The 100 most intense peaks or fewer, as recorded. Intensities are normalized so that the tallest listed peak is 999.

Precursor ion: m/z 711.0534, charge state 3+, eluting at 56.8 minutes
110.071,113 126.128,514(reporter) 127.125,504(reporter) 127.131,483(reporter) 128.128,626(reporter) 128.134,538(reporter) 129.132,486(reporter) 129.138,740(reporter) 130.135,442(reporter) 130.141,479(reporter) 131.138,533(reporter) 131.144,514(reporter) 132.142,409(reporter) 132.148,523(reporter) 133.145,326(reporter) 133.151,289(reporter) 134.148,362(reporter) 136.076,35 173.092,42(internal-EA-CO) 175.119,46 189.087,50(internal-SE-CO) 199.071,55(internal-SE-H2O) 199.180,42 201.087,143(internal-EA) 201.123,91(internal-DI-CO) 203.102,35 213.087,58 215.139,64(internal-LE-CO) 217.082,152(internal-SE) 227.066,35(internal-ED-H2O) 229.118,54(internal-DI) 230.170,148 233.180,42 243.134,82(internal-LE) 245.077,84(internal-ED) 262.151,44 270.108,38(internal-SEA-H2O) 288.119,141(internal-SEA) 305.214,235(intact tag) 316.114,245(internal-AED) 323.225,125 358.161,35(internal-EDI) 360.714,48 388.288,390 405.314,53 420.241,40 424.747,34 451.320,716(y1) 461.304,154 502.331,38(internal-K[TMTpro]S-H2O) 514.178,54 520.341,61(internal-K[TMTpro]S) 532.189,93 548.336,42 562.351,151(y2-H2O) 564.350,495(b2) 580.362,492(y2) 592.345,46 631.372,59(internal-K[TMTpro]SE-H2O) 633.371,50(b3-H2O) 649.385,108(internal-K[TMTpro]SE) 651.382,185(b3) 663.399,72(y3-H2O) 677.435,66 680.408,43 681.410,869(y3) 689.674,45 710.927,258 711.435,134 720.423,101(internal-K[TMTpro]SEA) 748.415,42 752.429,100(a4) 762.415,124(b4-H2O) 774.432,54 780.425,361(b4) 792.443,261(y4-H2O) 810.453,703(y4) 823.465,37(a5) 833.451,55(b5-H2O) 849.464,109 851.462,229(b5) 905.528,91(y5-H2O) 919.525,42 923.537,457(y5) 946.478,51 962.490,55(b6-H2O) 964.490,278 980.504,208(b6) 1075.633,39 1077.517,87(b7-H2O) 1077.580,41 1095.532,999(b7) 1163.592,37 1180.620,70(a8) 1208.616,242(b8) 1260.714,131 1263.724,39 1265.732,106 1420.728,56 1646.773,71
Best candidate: MK[TMTpro]SEAEDILETEK[TMTpro] [0.99]
Molecular formula: C79[13C]14H157N17[15N]4O32S | Theoretical neutral mass: 2130.1375 Da | Organism: Rattus norvegicus | Observed mass: 2130.138 Da | Order taken from the database: M1-K2

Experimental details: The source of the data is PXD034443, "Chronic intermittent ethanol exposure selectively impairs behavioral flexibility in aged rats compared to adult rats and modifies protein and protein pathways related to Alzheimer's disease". The analysed material came from Rattus norvegicus. Sample conditions: material: hippocampus; time: young adult (8 weeks old at start); tmt mix: ethanol gavage and water gavage rats; fraction: 12. Digestion was done with trypsin. Instrument used: Q Exactive HF.